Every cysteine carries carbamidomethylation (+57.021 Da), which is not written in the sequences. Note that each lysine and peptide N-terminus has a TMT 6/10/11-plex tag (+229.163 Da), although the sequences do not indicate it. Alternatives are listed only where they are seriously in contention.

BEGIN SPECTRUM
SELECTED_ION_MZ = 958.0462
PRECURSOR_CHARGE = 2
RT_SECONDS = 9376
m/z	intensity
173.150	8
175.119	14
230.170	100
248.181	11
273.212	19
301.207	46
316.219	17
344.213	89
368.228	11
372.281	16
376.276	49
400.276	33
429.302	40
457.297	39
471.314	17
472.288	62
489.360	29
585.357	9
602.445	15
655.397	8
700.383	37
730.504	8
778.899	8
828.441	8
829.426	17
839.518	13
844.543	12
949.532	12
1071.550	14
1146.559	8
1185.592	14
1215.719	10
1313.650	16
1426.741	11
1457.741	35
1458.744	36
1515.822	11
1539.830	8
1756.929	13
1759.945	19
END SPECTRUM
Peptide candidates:
1. AVANDEELNQLLK: 0.99
Elemental formula: C78[13C]8H145N19[15N]2O27
Share of listed intensity explained: 53%
Backbone bonds with an ion: 11 of 12
Measured neutral mass: 1914.078 Da
Fragment annotation: {"intact tag": 230.170, "a_1+": 273.212, "b_1+": 301.207, "a_2+": 372.281, "y_1+": 376.276, "b_2+": 400.276, "b_3+": 471.314, "y_2+": 489.360, "b_4+": 585.357, "y_3+": 602.445, "b_5+": 700.383, "y_4+": 730.504, "b_6+": 829.426, "y_5+": 844.543, "precursor-NH3++": 949.532, "b_8+": 1071.550, "b_9+": 1185.592, "y_8+": 1215.719, "b_10+": 1313.650, "b_11+": 1426.741, "y_11+": 1515.822, "b_12+": 1539.830}

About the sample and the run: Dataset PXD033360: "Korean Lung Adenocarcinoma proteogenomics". The biological source of the sample is Homo sapiens. The sample: material: lung tissue; clinical group: never-smoker lung adenocarcinoma without EGFR or ALK alteration; extract: tryptic peptides, high-pH reversed-phase fraction, global proteome; fraction: 8. Protease used: trypsin. Spectra were acquired by HCD fragmentation; the instrument was Q Exactive.